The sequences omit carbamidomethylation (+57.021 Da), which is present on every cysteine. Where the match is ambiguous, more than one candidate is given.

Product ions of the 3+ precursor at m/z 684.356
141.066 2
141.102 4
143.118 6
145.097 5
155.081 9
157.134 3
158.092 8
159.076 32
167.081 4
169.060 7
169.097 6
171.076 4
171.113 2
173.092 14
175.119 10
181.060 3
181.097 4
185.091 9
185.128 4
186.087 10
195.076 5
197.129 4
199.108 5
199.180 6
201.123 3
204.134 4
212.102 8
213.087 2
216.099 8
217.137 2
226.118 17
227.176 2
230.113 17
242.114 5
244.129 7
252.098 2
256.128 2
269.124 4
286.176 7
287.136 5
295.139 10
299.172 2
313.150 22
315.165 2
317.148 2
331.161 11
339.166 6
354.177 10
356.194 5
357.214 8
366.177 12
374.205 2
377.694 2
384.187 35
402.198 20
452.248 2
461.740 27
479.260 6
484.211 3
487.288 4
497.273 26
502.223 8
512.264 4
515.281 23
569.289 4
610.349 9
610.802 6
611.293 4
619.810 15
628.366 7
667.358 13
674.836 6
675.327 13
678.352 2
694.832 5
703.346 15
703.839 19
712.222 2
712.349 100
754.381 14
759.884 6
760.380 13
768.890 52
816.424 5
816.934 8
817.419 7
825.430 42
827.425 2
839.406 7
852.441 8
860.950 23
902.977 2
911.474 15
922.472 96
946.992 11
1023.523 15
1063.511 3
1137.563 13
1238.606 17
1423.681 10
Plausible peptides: not identified

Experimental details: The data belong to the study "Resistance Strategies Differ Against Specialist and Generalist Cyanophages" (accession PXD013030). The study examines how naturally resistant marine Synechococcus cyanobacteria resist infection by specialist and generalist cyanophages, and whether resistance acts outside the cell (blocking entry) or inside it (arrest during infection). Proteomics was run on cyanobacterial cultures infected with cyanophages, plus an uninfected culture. Experimental condition: organism: Synechococcus; treatment: cyanophage infection. Cleaved with trypsin. Tandem mass spectra were obtained on Q Exactive by means of HCD fragmentation.